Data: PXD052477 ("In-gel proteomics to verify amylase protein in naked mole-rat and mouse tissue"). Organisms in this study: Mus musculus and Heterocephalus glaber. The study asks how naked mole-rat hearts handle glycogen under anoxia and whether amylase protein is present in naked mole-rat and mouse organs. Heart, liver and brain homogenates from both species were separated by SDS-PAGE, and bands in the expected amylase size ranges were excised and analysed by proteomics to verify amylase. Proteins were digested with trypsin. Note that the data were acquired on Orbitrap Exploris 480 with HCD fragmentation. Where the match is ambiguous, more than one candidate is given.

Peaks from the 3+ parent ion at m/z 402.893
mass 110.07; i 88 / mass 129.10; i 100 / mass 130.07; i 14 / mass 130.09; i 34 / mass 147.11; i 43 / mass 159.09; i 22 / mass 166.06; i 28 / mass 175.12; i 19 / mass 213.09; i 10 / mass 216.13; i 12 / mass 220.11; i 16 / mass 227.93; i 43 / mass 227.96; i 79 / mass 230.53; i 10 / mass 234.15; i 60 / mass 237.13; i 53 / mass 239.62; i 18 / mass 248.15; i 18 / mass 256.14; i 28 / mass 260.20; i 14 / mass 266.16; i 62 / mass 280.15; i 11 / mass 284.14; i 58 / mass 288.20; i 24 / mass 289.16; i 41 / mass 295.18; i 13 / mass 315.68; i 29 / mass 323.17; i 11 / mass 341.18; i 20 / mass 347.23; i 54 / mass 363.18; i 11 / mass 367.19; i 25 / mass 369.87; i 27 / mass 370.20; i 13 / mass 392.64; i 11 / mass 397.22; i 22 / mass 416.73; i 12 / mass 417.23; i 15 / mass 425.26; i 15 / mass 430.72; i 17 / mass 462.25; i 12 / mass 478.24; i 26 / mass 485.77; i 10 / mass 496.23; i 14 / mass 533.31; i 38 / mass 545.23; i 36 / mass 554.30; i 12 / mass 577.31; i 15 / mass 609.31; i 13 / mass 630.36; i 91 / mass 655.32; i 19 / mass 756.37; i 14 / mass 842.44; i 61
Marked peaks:
129.10 y1-H2O
630.36 y5
110.07 imm. H
266.16 int HK
842.44 y7
234.15 y2
284.14 int PW
347.23 y3
237.13 b2
147.11 y1
289.16 b5^2
533.31 y4
130.09 y1-NH3
315.68 y5^2
256.14 int PW-CO
369.87 y9^3
478.24 int HKPD
159.09 imm. W
397.22 p-NH3^3
341.18 int KPD
430.72 b7^2
577.31 b5
609.31 int PDPWL
554.30 y9^2
216.13 y2-H2O
280.15 b5-H2O^2
485.77 y8^2
213.09 int PD
Suggested sequence: VHKPDPWLSK (confident)
PTMs: none | Formula: C57H87N15O14 | Calculated monoisotopic mass: 1205.6557 Da | Residues whose order the peaks leave open: P4-D5